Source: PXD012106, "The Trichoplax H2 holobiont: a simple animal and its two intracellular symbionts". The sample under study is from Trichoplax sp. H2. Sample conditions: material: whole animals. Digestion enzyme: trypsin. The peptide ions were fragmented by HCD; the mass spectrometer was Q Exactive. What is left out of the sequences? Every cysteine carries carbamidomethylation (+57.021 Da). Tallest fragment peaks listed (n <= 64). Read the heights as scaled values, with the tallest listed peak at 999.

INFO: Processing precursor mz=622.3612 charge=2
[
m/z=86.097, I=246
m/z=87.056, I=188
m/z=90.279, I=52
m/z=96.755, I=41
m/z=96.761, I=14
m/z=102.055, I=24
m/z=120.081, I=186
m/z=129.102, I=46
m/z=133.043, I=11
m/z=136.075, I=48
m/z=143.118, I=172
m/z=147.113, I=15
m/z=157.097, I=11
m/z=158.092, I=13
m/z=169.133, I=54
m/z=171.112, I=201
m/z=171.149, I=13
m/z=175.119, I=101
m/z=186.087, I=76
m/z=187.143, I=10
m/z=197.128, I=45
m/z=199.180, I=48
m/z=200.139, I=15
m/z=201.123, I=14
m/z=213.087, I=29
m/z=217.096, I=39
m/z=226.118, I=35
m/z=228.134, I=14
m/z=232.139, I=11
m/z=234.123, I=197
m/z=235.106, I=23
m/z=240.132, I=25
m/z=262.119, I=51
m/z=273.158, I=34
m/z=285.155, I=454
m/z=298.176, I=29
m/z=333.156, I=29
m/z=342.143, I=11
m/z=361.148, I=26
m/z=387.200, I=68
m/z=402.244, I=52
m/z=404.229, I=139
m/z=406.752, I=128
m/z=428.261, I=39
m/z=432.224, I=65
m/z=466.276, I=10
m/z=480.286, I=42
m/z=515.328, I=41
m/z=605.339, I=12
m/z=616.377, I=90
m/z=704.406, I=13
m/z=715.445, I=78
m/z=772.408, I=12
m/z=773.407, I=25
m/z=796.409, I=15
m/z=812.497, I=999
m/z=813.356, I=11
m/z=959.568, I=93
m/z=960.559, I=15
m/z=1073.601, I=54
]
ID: VANFPVTILNR (confident, 99%)
PTMs: none | Formula: C57H94N16O15 | Calculated monoisotopic mass: 1242.7085 Da | Precursor error: -0.5 ppm | Matched intensity: 83% | Bonds covered: 8 of 10 | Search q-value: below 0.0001 | Source protein: VPS10 domain-containing protein (TRIADDRAFT_58583, B3S339) | Neutral mass: 1242.708 Da
Fragment matches:
ion	m/z
immonium L/I	86.097
immonium N	87.056
immonium F	120.081
a2	143.118
y1-NH3	158.092
int(PV-CO)	169.133
b2	171.112
y1	175.119
int(AN)	186.087
int(PV)	197.128
int(LN-CO)	200.139
int(VT)	201.123
int(LN)	228.134
int(NF-CO)	234.123
int(NF)	262.119
b3	285.155
int(PVT)	298.176
int(ANF)	333.156
y3	402.244
a4	404.229
y7 2+	406.752
b4	432.224
y8 2+	480.286
y4	515.328
y5	616.377
y6	715.445
y7	812.497
y8	959.568
y9	1073.601